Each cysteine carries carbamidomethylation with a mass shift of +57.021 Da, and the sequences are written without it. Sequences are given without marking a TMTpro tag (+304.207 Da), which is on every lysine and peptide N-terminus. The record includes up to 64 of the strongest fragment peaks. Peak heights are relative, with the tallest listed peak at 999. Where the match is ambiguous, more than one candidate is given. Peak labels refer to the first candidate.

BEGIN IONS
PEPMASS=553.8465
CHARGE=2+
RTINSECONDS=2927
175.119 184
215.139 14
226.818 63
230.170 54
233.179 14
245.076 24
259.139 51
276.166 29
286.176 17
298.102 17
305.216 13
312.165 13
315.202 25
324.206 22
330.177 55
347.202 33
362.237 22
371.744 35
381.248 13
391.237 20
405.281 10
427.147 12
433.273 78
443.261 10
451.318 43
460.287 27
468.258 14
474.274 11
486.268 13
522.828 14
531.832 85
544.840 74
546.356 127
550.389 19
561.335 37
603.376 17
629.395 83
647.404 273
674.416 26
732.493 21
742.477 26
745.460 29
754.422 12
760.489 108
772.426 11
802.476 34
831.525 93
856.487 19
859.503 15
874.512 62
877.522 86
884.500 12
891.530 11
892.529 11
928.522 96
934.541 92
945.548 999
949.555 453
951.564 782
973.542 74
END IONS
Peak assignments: 175.119 (y1), 276.166 (y2), 347.202 (y3), 460.287 (y4), 561.335 (y5), 674.416 (y6), 745.460 (y7), 362.237 (b1), 433.273 (b2), 546.356 (b3), 647.404 (b4), 760.489 (b5), 831.525 (b6), 259.139 (y2-17), 330.177 (y3-17), 443.261 (y4-17), 629.395 (b4-18), 742.477 (b5-18), 405.281 (a2), 732.493 (a5), 544.840 (precursor-18(2+)), 286.176 (int. AIT), 305.216 (whole tag)
Ranking:
1. GAITIATR, 99%
Modifications: only the fixed ones; Calculated monoisotopic mass: 1105.6780 Da; Error: +0.4 ppm; Intensity explained: 30%; Bond coverage: 7 of 7; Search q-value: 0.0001; Measured neutral mass: 1105.678 Da

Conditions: Digestion protease: trypsin. Data acquired on Orbitrap Fusion Lumos.